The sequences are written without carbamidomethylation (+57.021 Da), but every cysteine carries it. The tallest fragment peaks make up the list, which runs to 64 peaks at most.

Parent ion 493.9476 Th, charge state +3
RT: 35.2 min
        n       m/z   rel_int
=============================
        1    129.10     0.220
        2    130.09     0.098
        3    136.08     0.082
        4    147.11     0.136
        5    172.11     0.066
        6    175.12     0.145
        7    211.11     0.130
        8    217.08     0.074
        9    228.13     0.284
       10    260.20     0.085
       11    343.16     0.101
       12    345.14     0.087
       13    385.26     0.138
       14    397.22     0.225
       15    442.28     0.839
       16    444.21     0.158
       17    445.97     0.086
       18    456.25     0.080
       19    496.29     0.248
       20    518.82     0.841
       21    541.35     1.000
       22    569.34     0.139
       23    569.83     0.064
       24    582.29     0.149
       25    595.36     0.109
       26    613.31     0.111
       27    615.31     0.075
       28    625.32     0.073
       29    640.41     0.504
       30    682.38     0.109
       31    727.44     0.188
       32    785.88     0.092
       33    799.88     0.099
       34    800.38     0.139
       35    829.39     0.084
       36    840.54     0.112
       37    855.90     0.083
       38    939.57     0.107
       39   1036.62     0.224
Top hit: VQDTPGK[GG]VVGPIR
Reliability: 0.99
PTMs: a diglycine remnant of ubiquitin on K7
Bond coverage: 9 of 12
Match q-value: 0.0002
Protein match: Titin (Ttn, A2ASS6)
Position in protein: 29837-29849
Species: Mus musculus
Peaks accounted for: {"y(1)": 175.12, "b(2)-NH3": 211.11, "int DT": 217.08, "b(2)": 228.13, "b(3)": 343.16, "int QDT": 345.14, "y(3)": 385.26, "int PGK[GG]": 397.22, "y(4)": 442.28, "b(4)": 444.21, "int PGK[GG]V": 496.29, "y(9)^2": 518.82, "y(5)": 541.35, "y(10)^2": 569.34, "int PGK[GG]VV": 595.36, "y(6)": 640.41, "y(12)-NH3^2": 682.38, "y(8)": 939.57, "y(9)": 1036.62}

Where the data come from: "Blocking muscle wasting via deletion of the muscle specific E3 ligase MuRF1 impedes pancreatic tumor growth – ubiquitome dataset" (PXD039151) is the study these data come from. organism=Mus musculus. Experimental condition: material: tibialis anterior muscle (pooled); extract: diGly (K-ε-GG) ubiquitin remnant peptide enrichment. Cleaved with trypsin. Instrument: Orbitrap Fusion Lumos (fragmentation by HCD).